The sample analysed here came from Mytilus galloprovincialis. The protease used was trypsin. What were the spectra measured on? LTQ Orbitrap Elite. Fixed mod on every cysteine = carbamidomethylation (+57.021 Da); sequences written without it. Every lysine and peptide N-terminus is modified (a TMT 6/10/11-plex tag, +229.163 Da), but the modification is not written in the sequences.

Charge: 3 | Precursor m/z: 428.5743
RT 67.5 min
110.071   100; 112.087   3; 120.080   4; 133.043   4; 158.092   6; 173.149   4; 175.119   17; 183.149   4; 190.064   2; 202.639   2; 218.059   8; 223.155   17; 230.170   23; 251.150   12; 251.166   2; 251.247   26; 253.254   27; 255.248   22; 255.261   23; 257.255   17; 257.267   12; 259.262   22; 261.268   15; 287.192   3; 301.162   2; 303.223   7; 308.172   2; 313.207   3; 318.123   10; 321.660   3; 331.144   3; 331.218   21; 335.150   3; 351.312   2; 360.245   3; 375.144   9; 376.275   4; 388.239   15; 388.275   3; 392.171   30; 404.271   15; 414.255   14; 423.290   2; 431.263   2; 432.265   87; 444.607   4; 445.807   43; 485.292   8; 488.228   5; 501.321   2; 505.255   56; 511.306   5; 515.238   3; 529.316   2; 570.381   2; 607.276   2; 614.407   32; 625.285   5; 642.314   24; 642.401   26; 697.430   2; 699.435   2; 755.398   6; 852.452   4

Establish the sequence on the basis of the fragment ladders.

Given a precursor m/z of 428.5743 and a charge of 3+, the neutral mass equals 1282.701 Da.

In the y series, reading runs from the C-terminus and begins at water plus a proton (19.018):
y1 175.119: +156.101 = R
y2 335.150: +160.031 = C(+57.02)
y3 392.171: +57.021 = G
y4 505.255: +113.084 = L/I
y5 642.314: +137.059 = H
y6 755.398: +113.084 = L/I
y7 852.452: +97.054 = P
Intact peptide (MH+) less the final y ion: 431.26 = possibly A + M, or T + T, after taking off the terminal +229.16 (order not shown)

b series | from N-terminus | start H+ (1.007):
b1 331.218: +330.211 = T with the terminal +229.16
b2 432.265: +101.047 = T
b3 529.316: +97.051 = P
b4 642.401: +113.085 = L/I

Answer: the peptide is TTPLHLGCR, with calculated mass 1282.702 Da. Caveat: nothing in these steps tells L from I.

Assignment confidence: 0.99
Fragment ions: 175.119 -> y1; 335.150 -> y2; 392.171 -> y3; 505.255 -> y4; 642.314 -> y5; 321.660 -> y5^2; 755.398 -> y6; 852.452 -> y7; 331.218 -> b1; 432.265 -> b2; 529.316 -> b3; 642.401 -> b4; 158.092 -> y1-NH3; 318.123 -> y2-NH3; 375.144 -> y3-NH3; 488.228 -> y4-NH3; 625.285 -> y5-NH3; 414.255 -> b2-H2O; 511.306 -> b3-H2O; 303.223 -> a1; 404.271 -> a2; 501.321 -> a3; 614.407 -> a4; 190.064 -> int GC-CO; 218.059 -> int GC; 223.155 -> int LH-CO; 251.150 -> int LH; 308.172 -> int HLG; 331.144 -> int LGC; 110.071 -> imm(H); 112.087 -> imm(R-NH3); 133.043 -> imm(C(cam)); 230.170 -> cleaved tag